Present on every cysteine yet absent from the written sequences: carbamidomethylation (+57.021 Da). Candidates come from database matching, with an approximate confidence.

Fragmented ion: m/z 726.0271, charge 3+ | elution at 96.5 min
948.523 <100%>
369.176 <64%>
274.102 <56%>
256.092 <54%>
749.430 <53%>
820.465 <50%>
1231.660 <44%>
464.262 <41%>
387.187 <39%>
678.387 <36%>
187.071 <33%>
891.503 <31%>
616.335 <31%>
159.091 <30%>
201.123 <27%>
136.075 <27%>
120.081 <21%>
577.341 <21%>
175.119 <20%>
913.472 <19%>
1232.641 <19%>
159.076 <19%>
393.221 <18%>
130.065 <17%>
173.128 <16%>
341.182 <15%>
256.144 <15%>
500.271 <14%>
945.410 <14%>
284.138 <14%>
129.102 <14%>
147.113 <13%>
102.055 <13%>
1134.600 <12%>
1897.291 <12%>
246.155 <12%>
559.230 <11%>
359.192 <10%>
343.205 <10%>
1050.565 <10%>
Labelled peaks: 102.055 immonium E, 120.081 immonium F, 159.076 a2, 159.091 immonium W, 173.128 int SI-28, 175.119 y1, 187.071 b2, 201.123 int SI, 246.155 y2, 256.092 b3-18, 256.144 int PW-28, 274.102 b3, 284.138 int PW, 359.192 a4, 369.176 b4-18, 387.187 b4, 393.221 y3, 464.262 y4, 500.271 b5, 577.341 y5, 616.335 y12(2+), 678.387 y6, 749.430 y7, 820.465 y8, 891.503 y9, 945.410 b9, 948.523 y10, 1134.600 y11, 1231.660 y12
Best hit: DASIISDENPWGAAATLAFAR 0.99
Precursor mass error: -0.1 ppm
Explained intensity: 84%
Observed mass: 2175.059 Da
Order not shown by the fragments: D1-A2, S6-N9

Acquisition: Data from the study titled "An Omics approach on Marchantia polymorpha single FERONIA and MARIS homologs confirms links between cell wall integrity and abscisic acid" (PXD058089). Biological source: Marchantia polymorpha. Sample details: run type: fraction series; material: thallus with rhizoids; pooled conditions: Tak-1, Tak-2, Mpfer-1, Mpmri-1; extract: strong cation exchange fractionation; fraction: SCX fraction 6. The digestion used trypsin. The peptide ions were fragmented by HCD; the mass spectrometer was Q Exactive Plus.